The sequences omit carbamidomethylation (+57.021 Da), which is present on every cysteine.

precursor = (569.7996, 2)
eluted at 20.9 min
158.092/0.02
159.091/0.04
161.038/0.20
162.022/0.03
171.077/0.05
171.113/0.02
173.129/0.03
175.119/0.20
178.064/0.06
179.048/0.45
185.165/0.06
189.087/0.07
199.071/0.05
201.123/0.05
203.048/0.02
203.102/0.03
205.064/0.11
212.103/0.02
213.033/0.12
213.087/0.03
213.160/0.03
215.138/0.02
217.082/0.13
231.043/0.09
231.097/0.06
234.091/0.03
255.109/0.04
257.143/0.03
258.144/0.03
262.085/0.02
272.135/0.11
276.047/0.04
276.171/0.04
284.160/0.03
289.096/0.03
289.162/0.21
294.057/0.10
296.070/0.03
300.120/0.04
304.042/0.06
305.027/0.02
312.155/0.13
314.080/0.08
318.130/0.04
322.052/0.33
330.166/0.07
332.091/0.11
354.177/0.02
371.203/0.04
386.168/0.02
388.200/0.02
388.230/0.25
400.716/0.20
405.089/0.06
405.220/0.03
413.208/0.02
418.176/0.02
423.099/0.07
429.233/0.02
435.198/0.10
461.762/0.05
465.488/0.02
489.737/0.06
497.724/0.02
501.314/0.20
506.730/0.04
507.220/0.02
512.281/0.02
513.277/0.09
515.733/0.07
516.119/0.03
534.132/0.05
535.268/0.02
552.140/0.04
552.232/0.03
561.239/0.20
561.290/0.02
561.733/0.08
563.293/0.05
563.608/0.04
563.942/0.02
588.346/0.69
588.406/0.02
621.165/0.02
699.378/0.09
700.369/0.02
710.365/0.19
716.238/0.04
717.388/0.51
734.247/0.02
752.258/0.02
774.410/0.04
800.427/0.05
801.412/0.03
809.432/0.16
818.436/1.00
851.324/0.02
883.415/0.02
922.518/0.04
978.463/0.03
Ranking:
- DTIVFKCQK, 90%
Modified residues: only the fixed ones
Calculated mass: 1137.5852 Da
Precursor mass error: -0.5 ppm
Matched intensity: 14%
Bond coverage: 6 of 8
Order not fixed by the main ion series: C7-K9
Peak annotations: a2 = 189.087, b2-H2O = 199.071, b2 = 217.082, y2-NH3 = 258.144, b3-H2O = 312.155, b3 = 330.166, y6^2 = 405.220, y3-NH3 = 418.176, b4 = 429.233, y3 = 435.198, y7^2 = 461.762, y8^2 = 512.281, precursor-NH3^2 = 561.290, y4 = 563.293, y5 = 710.365, y6 = 809.432, y7 = 922.518

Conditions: Protease used: trypsin. The spectra were recorded with HCD fragmentation.